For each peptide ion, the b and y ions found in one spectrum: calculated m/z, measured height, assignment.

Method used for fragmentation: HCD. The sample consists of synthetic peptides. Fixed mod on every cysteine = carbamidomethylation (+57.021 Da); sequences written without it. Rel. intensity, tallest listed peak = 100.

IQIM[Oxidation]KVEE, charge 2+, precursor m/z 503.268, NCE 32
148.060 30 y1+
242.150 100 b2+
277.103 10 y2+
326.155 1 y5++
355.234 9 b3+
376.171 2 y3+
382.697 4 y6++
446.726 5 y7++
502.269 8 b4+
504.266 55 y4+
630.364 3 b5+
651.302 35 y5+
764.386 81 y6+
858.475 6 b7+
892.444 15 y7+

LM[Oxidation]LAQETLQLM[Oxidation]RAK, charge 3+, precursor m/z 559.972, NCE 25
147.113 3 y1+
261.127 17 b2+
374.211 5 b3+
445.248 1 b4+
488.784 1 y8++
521.286 1 y4+
553.305 3 y9++
617.335 11 y10++
634.370 2 y5+
652.853 30 y11++
709.395 100 y12++
762.429 3 y6+
782.913 19 y13++

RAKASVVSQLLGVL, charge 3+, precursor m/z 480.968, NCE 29
132.102 100 y1+
228.146 3 b2+
231.170 16 y2+
288.192 5 y3+
356.240 1 b3+
356.727 3 b7++
400.243 2 b8++
401.276 2 y4+
427.278 3 b4+
464.272 56 b9++
514.310 3 b5+
520.814 100 b10++
577.356 12 b11++
605.867 47 b12++
613.378 4 b6+
642.419 2 y6+
655.401 5 b13++
712.446 6 b7+
799.478 2 b8+
927.537 5 b9+
1040.621 4 b10+
1210.727 5 b12+

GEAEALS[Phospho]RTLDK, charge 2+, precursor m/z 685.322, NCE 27
147.113 100 y1+
187.071 69 b2+
258.108 52 b3+
262.140 87 y2+
375.224 29 y3+
387.151 41 b4+
458.188 31 b5+
476.271 20 y4+
492.250 29 y8++
556.771 19 y9++
571.272 19 b6+
592.290 96 y10++
632.373 29 y5+
656.811 17 y11++
799.371 21 y6+
912.455 17 y7+
983.492 36 y8+
1108.503 60 b10+
1223.530 69 b11+

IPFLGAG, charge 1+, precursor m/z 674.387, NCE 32
147.076 4 y2+
204.098 4 y3+
211.144 31 b2+
317.182 17 y4+
358.213 100 b3+
464.250 5 y5+
471.297 19 b4+
528.318 9 b5+
561.303 47 y6+
599.355 9 b6+

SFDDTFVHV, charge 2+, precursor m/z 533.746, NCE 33
235.108 27 b2+
255.145 100 y2+
350.135 6 b3+
354.214 17 y3+
501.282 8 y4+
602.330 15 y5+
717.357 17 y6+
832.384 53 y7+
979.452 1 y8+

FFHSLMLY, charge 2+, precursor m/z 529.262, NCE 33
182.081 100 y1+
295.165 22 y2+
432.203 19 b3+
519.235 19 b4+
632.319 42 b5+
763.360 62 b6+
876.444 12 b7+

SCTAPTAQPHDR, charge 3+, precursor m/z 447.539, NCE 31
175.119 19 y1+
214.106 1 y3++
248.070 25 b2+
262.632 11 y4++
290.146 5 y2+
349.118 6 b3+
362.180 6 y6++
412.704 10 y7++
420.155 3 b4+
427.205 6 y3+
461.230 95 y8++
496.749 10 y9++
524.258 100 y4+
652.316 18 y5+
723.353 38 y6+
824.401 38 y7+
921.454 21 y8+

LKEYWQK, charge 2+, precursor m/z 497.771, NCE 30
147.113 14 y1+
242.186 15 b2+
275.171 11 y2+
371.229 10 b3+
441.229 52 y6++
461.251 14 y3+
534.292 3 b4+
624.314 23 y4+
720.372 4 b5+
753.357 100 y5+
848.430 5 b6+
881.452 23 y6+

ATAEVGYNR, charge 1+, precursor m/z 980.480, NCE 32
173.092 6 b2+
175.119 67 y1+
289.162 10 y2+
373.172 56 b4+
472.240 14 b5+
509.247 20 y4+
529.262 18 b6+
608.315 100 y5+
692.325 9 b7+
808.395 9 y7+

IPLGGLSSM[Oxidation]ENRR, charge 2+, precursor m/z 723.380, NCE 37
175.119 100 y1+
211.144 100 b2+
324.228 8 b3+
331.220 8 y2+
381.250 8 b4+
438.271 35 b5+
445.263 31 y3+
551.355 12 b6+
561.770 12 y10++
574.306 8 y4+
666.838 73 y12++
1122.532 8 y10+

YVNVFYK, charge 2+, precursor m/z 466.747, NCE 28
147.113 5 y1+
263.139 20 b2+
310.176 14 y2+
377.182 5 b3+
457.245 17 y3+
476.250 1 b4+
556.313 8 y4+
670.356 100 y5+
769.424 28 y6+

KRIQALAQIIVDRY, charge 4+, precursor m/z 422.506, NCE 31
182.081 5 y1+
276.642 2 y4++
285.203 2 b2+
299.195 2 b5++
338.182 18 y2+
355.737 10 b6++
391.256 13 b7++
398.287 2 b3+
453.209 20 y3+
455.285 45 b8++
511.827 9 b9++
526.346 4 b4+
552.278 100 y4+
597.383 6 b5+
665.362 26 y5+
710.467 8 b6+
778.446 2 y6+
781.504 9 b7+
909.563 14 b8+

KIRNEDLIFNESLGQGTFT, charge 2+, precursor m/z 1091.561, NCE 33
120.066 4 y1+
267.134 27 y2+
368.182 6 y3+
398.287 8 b3+
512.330 6 b4+
553.262 19 y5+
610.283 21 y6+
622.343 11 b10++
641.373 18 b5+
686.865 15 b11++
723.367 6 y7+
730.381 38 b12++
756.400 100 b6+
786.923 10 b13++
815.433 9 b14++
869.484 51 b7+
879.463 22 b15++
907.973 12 b16++
958.497 13 b17++
982.568 99 b8+
1027.513 8 y18++
1129.636 43 b9+
1243.679 25 b10+
1372.722 17 b11+
1459.754 11 b12+